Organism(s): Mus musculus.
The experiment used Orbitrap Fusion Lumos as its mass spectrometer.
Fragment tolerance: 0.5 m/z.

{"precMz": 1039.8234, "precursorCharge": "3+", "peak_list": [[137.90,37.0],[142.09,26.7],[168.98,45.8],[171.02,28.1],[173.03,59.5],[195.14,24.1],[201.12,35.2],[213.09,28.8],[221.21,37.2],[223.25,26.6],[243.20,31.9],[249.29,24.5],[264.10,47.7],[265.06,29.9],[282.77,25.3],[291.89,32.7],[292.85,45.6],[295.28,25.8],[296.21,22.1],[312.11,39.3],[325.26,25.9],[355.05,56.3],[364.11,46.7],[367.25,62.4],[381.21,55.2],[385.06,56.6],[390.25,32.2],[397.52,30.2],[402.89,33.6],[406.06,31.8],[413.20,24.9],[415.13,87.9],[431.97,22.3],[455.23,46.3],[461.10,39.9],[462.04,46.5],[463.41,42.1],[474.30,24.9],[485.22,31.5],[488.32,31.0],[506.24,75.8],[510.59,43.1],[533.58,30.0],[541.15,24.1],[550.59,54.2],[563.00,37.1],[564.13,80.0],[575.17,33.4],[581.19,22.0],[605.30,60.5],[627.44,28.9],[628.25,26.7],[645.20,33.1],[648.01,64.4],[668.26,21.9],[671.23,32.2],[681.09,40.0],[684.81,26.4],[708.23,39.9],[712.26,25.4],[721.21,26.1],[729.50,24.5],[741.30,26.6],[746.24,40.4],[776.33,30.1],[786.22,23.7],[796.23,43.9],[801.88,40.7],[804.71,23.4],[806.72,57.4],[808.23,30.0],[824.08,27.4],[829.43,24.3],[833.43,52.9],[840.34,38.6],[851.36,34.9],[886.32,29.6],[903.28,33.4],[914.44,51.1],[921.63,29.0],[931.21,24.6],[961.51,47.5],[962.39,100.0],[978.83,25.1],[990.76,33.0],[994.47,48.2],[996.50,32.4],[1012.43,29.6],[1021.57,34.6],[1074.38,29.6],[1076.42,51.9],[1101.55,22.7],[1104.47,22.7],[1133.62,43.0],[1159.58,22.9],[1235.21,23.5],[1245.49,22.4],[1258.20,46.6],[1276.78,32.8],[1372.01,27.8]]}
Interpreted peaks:
- 406.06: y3
- 605.30: y5
- 829.43: y7
- 627.44: y16^3+
- 1159.58: y20^2+
- 171.02: b2
- 292.85: b6^2+
- 914.44: b9
- 506.24: b10^2+
- 563.00: b11^2+
- 1372.01: b26-H3PO4^2+
Potential peptides: {"GLK(ac)AATCINPLNGS(ph)VC(cam)ERPANHSAKQCR": 0.30, "GLK(ac)AATCINPLNGSVC(cam)ERPANHS(ph)AKQCR": 0.25, "GLKAATCINPLNGSVC(cam)ERPANHS(ph)AK(ac)QCR": 0.25, "(ac)-GLKAATCINPLNGSVC(cam)ERPANHS(ph)AKQCR": 0.05, "other": 0.15}
Protein match: Attractin (Atrn, Q9WU60); Protein positions: 902-929; Protein's organism: Mus musculus